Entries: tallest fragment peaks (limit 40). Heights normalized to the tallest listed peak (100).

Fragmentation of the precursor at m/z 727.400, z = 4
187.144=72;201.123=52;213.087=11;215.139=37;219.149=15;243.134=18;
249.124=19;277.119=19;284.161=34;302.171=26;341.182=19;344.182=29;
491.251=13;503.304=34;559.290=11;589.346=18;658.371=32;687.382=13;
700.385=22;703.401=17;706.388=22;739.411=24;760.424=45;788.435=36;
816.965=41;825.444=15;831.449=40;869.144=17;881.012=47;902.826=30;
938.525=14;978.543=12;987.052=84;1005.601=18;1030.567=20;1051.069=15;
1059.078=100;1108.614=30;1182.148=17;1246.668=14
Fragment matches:
- y5+, 589.346
- y8+ +LFR, 1005.601
- y8++, 503.304
- y12++, 703.401
- y13++ +N, 760.424
- y14++ +I, 816.965
- y15++ +K, 881.012
- y16++ +D, 938.525
- y17++ +P, 987.052
- y17+++, 658.371
- y18++ +S, 1030.567
- y18+++, 687.382
- y19++ +G, 1059.078
- y19+++, 706.388
- y20++ +V, 1108.614
- y20+++, 739.411
- y21++ +F, 1182.148
- y21+++, 788.435
- y22++ +E, 1246.668
- y22+++, 831.449
- y23+++ +I, 869.144
- y24+++ +T, 902.826
- b2+ +SI, 201.123
- b3+ +T, 302.171
- y17-NH3++, 978.543
- b3-H2O+, 284.161
- internal IT-CO, 187.144
- internal PD, 213.087
- internal IT, 215.139
- internal IE, 243.134
- internal EF-CO, 249.124
- internal EF, 277.119
- internal PDK, 341.182
- internal TIE, 344.182
- internal TIEF, 491.251
Likeliest peptide: SITIEFVGSPDKINTAIDLFRPFGIR (confident)
Molecular formula: C134H212N34O38 | Monoisotopic mass: 2905.5702 Da | Share of listed intensity explained: 93% | Bonds covered: 15 of 25 | Species: Chlorobaculum tepidum | Measured neutral mass: 2905.571 Da | Order not fixed by the main ion series: S1-I2, T15-D18, L19-R21, P22-R26

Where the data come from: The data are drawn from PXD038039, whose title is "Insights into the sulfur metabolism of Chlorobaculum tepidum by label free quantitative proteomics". Material from Chlorobaculum tepidum TLS was analysed. Sample conditions: material: whole cell lysate; time: 20 hours post incubation. The digest was prepared with trypsin. MS2 fragmentation method: HCD.